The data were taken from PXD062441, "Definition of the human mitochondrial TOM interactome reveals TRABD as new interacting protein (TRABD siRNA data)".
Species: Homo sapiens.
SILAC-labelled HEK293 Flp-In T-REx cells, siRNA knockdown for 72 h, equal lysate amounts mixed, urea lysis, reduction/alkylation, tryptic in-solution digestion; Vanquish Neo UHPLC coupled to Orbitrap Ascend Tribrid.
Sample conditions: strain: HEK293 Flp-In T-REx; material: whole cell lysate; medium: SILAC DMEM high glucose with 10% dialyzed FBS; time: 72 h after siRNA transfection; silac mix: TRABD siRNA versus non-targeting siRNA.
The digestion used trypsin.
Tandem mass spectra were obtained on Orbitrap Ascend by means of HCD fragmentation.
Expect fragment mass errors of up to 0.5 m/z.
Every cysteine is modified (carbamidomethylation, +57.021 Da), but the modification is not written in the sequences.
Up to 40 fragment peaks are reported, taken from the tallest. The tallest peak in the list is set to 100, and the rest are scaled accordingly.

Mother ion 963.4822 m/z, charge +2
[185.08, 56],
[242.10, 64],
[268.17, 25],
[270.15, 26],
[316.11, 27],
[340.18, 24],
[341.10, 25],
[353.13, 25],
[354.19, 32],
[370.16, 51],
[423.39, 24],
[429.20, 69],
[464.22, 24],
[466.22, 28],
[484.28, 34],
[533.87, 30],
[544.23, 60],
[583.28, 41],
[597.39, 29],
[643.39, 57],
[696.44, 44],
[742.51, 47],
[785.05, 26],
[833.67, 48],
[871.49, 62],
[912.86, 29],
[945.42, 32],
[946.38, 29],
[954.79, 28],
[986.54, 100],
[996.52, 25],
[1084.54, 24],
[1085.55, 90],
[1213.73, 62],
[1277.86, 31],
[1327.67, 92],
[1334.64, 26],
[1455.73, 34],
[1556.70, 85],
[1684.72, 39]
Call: LQQTQNQVDEVVDIMR(+10)
Estimated confidence: high, 99%
PTMs: a heavy SILAC label on R16
Mass error: -2.8 ppm
Share of listed intensity explained: 62%
From protein: Vesicle-associated membrane protein 3 (VAMP3, Q15836)
Location: 15-30
Species: Homo sapiens
Precursor neutral mass: 1924.950 Da
Stretches of unproven order: L1-Q2
Explained peaks: 185.08 (y1) | 242.10 (b2) | 316.11 (y2) | 353.13 (b3-NH3) | 370.16 (b3) | 429.20 (y3) | 544.23 (y4) | 643.39 (y5) | 742.51 (y6) | 871.49 (y7) | 954.79 (precursor-H2O 2+) | 986.54 (y8) | 1085.55 (y9) | 1213.73 (y10) | 1327.67 (y11) | 1455.73 (y12) | 1556.70 (y13) | 1684.72 (y14)